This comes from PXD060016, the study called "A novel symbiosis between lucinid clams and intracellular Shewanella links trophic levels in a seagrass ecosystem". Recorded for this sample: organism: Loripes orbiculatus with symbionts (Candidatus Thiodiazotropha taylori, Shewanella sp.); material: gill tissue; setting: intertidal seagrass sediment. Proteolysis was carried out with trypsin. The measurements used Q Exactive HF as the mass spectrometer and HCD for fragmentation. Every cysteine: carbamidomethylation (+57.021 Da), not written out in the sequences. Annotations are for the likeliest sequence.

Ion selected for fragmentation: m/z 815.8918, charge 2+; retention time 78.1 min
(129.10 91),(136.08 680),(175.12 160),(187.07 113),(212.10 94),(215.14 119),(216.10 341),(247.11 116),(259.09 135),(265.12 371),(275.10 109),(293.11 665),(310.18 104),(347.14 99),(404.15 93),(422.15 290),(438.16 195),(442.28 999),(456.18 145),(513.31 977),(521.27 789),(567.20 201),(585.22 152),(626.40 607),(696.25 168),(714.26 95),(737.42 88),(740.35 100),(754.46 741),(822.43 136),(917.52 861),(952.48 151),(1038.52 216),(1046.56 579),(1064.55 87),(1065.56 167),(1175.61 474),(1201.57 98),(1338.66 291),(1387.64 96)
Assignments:
175.12: y1
442.28: y4
513.31: y5
626.40: y6
754.46: y7
917.52: y8
1046.56: y9
1175.61: y10
1338.66: y11
293.11: b2
456.18: b3
585.22: b4
714.26: b5
275.10: b2-H2O
438.16: b3-H2O
567.20: b4-H2O
696.25: b5-H2O
265.12: a2
259.09: int EE
422.15: int YEE
136.08: Imm-Y
First choice: EYYEEYQIAPAVR
P(correct): 0.99
Modifications: none
Theoretical neutral mass: 1629.7675 Da
Mass error: +1.0 ppm
Share of listed intensity explained: 74%
Neutral mass: 1629.769 Da
Order not shown by the fragments: E1-Y2, P10-V12